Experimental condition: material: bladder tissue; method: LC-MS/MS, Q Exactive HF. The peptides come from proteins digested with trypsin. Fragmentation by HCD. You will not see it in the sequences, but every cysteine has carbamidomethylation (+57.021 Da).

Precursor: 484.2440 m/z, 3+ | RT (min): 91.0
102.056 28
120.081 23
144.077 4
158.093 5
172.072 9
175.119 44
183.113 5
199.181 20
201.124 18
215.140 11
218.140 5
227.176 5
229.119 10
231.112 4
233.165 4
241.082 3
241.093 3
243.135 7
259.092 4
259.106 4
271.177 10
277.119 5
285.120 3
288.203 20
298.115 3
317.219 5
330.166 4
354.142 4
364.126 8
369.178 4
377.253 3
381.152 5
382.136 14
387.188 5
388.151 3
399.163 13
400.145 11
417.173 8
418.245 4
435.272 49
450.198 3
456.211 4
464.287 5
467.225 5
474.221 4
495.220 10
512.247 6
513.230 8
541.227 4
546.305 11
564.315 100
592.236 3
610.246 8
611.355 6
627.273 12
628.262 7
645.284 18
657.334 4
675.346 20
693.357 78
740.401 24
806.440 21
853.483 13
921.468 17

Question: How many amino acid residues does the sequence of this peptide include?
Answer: It has 13 residues.

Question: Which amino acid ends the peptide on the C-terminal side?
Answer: Arginine, symbol R.

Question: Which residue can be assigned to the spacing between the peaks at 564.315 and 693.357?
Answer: Observed 129.042, residue mass 129.043, matched to glutamate (E).

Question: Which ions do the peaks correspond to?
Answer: 564.32: y4, 693.36: y5, 435.27: y3, 175.12: y1, 102.06: imm(E), 120.08: imm(F), 806.44: y6, 675.35: y5-18, 288.20: y2, 645.28: b7, 201.12: int. LD-28, 921.47: y7, 399.16: b5-18, 627.27: b7-18, 546.31: y4-18, 400.15: b5-17, 215.14: int. TL, 271.18: y2-17, 229.12: int. LD, 172.07: b2, 417.17: b5, 513.23: b6-17, 243.14: int. LE, 628.26: b7-17, 512.25: b6-18, 158.09: y1-17, 387.19: int. GTLD, 218.14: y3^2, 277.12: int. EF, 418.25: y3-17, 231.11: a3, 330.17: int. TLD, 259.11: b3, 144.08: a2, 259.09: int. EE, 241.09: b3-18, 298.12: b4-18, 241.08: int. EE-18

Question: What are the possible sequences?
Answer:
1. NGSGTLDLEEFLR (prob. 0.99)